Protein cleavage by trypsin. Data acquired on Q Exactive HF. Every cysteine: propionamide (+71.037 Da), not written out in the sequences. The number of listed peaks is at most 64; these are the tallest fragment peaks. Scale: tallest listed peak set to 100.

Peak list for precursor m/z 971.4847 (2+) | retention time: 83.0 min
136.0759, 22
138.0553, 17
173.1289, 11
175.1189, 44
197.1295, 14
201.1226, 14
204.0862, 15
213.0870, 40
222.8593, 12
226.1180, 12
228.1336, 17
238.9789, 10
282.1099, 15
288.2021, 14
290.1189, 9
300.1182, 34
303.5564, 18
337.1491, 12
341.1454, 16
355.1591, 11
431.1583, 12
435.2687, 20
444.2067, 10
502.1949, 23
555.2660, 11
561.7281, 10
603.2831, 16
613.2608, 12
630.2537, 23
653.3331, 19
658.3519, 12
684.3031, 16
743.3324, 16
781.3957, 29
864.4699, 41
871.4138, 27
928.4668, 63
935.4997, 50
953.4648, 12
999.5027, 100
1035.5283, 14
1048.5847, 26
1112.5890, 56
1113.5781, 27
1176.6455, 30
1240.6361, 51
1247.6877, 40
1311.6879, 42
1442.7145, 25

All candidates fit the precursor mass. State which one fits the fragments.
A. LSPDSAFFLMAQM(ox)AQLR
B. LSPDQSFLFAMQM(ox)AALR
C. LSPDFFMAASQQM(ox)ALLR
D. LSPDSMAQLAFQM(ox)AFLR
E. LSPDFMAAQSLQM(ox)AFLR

D

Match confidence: 99%
Annotation: a2 at 173.1289, y1 at 175.1189, b2 at 201.1226, internal-PD at 213.0870, y2 at 288.2021, internal-SPD at 300.1182, internal-PDSM at 431.1583, y3 at 435.2687, internal-PDSMA at 502.1949, b6-H2O at 613.2608, internal-PDSMAQ at 630.2537, y5 at 653.3331, b7-H2O at 684.3031, y6 at 781.3957, y7-CH4SO at 864.4699, y15(2+) at 871.4138, y7 at 928.4668, y8-CH4SO at 935.4997, y8 at 999.5027, y9-CH4SO at 1048.5847, y9 at 1112.5890, y10-CH4SO at 1176.6455, y10 at 1240.6361, y11-CH4SO at 1247.6877, y11 at 1311.6879, y12 at 1442.7145